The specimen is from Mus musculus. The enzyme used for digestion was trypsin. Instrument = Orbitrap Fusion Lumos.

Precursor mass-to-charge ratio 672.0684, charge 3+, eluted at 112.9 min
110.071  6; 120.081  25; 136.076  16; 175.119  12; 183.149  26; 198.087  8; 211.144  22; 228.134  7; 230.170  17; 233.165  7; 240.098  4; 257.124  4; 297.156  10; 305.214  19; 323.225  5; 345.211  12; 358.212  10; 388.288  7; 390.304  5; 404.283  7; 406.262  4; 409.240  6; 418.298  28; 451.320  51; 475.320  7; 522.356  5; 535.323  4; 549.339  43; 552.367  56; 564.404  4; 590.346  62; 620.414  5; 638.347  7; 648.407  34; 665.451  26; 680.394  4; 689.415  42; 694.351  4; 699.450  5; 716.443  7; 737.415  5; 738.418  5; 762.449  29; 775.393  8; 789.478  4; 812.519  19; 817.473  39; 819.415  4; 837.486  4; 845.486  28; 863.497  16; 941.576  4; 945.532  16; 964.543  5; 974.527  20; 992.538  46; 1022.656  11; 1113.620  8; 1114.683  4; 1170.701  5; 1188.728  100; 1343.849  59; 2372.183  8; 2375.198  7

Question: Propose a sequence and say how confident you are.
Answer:
1. [TMTpro]-LMVNTEPLFLTK[TMTpro] (prob. 0.99)

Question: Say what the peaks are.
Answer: imm F 120.081, PL-CO internal 183.149, PL internal 211.144, whole tag 305.214, PLF internal 358.212, a1 390.304, b1 418.298, y1 451.320, b2 549.339, y2 552.367, a3 620.414, b3 648.407, y3 665.451, b4 762.449, y4 812.519, b5-H2O 845.486, b5 863.497, a6 964.543, b6-H2O 974.527, b6 992.538, y6 1022.656

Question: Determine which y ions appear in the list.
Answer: y1, y2, y3, y4 and y6.